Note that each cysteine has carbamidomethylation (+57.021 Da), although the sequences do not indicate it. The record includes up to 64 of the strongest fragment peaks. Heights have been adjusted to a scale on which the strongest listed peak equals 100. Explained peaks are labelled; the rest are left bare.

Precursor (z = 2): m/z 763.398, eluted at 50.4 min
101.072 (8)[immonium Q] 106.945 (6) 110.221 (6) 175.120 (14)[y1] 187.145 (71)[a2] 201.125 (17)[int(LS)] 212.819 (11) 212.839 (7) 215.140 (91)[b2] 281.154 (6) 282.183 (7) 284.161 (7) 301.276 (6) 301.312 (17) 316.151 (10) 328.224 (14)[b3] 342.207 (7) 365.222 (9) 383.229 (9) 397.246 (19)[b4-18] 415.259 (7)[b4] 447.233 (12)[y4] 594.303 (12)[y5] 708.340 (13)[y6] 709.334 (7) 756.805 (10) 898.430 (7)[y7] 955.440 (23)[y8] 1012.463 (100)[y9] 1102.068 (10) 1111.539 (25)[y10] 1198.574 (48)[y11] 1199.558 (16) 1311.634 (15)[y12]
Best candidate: TLLSVGGW(kyn)NFGSQR
Match confidence: fairly confident
Modifications: oxidation to kynurenine on W8 | Elemental formula: C67H104N20O21 | Intensity explained: 77% | Bond coverage: 10 of 13 | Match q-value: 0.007 | Protein match: Chitinase-3-like protein 1 (CHI3L1, P36222) | Residues: 92-105 | Measured neutral mass: 1524.781 Da | Order not shown by the fragments: T1-L2, G11-Q13

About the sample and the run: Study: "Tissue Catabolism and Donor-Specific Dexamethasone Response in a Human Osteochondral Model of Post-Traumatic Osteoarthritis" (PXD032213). The sample was taken from Homo sapiens. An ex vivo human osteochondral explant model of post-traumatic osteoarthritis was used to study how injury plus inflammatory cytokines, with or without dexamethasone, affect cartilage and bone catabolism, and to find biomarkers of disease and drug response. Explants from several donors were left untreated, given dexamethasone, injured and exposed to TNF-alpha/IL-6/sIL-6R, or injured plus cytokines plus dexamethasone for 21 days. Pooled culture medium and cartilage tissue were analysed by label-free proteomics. Conditions of this sample: material: explant culture medium; clinical group: normal (Collins grade 0-1); treatment: mechanical injury + TNF-alpha/IL-6/sIL-6R; dose: 60% strain impact; 25 ng/mL TNF-alpha + 50 ng/mL IL-6 + 250 ng/mL sIL-6R; time: pooled medium days 3-21; medium: low-glucose phenol red-free DMEM. Digestion: trypsin. Instrument: Q Exactive HF-X (fragmentation by HCD).